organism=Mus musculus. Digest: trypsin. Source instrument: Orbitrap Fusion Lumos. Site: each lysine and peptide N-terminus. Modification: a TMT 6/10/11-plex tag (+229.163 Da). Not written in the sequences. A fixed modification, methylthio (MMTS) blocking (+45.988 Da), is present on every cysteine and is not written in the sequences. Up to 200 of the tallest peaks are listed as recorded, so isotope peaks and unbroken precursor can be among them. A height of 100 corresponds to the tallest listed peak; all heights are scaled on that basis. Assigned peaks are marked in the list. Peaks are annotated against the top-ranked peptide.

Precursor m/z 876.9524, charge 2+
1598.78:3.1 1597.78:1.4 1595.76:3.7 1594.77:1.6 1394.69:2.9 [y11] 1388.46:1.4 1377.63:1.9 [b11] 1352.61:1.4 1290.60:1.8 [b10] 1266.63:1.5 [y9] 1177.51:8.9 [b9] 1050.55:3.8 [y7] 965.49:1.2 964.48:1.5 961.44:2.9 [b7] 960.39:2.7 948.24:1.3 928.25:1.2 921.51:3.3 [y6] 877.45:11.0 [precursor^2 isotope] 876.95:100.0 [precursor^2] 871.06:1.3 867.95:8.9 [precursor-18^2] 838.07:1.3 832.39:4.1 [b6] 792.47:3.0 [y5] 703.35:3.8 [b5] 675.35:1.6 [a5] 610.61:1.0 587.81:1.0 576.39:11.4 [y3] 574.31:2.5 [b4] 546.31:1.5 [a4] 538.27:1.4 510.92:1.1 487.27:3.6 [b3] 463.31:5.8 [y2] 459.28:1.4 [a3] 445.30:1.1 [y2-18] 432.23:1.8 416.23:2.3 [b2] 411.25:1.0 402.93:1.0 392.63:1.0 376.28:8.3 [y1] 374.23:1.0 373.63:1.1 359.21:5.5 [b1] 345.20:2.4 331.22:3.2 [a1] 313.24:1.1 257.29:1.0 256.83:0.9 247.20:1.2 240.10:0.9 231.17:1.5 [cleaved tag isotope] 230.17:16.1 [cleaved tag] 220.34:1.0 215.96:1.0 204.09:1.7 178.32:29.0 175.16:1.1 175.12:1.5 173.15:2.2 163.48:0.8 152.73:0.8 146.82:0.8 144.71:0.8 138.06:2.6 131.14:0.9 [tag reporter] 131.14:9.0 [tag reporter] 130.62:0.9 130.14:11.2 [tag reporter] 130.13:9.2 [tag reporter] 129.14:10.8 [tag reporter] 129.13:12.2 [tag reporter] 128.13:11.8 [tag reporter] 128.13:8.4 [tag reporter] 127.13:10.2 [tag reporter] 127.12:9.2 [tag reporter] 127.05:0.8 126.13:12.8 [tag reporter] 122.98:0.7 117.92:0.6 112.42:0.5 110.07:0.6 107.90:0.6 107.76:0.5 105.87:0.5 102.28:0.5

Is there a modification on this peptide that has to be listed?
Yes, the peptide bears deamidation on N9.

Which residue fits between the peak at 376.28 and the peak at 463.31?
The spacing comes out at 87.03. That corresponds to serine (S), residue mass 87.03.

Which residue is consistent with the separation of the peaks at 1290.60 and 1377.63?
Gap 87.03: serine (S), residue mass 87.03.

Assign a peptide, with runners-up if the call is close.
EGASEEETN(deam)LSK (confident)

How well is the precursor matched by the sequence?
Theoretical m/z = 876.9488, thus error = +4.1 ppm.

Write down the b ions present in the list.
b1, b2, b3, b4, b5, b6, b7, b9, b10 and b11.

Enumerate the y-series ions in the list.
y1, y2, y3, y5, y6, y7, y9 and y11.